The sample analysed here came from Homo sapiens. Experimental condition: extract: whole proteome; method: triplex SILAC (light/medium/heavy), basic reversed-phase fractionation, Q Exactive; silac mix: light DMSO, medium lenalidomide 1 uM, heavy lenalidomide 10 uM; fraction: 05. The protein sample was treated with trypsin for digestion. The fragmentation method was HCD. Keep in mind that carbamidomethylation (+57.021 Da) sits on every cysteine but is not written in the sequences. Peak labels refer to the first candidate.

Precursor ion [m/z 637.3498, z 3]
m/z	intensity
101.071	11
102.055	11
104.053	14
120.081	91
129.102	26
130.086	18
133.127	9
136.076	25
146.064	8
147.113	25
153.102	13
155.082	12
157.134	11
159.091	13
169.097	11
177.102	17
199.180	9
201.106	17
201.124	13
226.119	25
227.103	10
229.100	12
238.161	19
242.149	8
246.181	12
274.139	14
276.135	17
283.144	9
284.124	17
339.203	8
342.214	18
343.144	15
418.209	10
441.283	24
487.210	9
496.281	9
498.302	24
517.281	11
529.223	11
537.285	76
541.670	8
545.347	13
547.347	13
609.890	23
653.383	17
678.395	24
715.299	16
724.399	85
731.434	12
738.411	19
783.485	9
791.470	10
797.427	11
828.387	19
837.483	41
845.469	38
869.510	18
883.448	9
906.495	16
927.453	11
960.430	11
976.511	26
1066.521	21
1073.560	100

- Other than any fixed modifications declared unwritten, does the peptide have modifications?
  No, none.

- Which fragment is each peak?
  y1 +K = 147.113, y2 +V = 246.181, y4 +WI = 545.347, y6 +NW = 845.469, y7 +M = 976.511, y8 +P = 1073.560, y8²⁺ = 537.285, b3 +NKV = 342.214, b4 +V = 441.283, b5 +G = 498.302, b7 +PE = 724.399, b8 +L = 837.483, y1-H2O = 129.102, y1-NH3 = 130.086, b2-NH3 = 226.119, int(GP) = 155.082, int(PM-CO) = 201.106, int(PE) = 227.103, int(PM) = 229.100, int(GPE) = 284.124, int(PMN) = 343.144, int(NWW) = 487.210, int(PMNW) = 529.223, int(PMNWW) = 715.299, int(PMNWWI) = 828.387, Imm-E = 102.055, Imm-M = 104.053, Imm-W = 159.091

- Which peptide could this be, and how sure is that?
  NKVVGPELPMNWWIVK
Conf.: 99%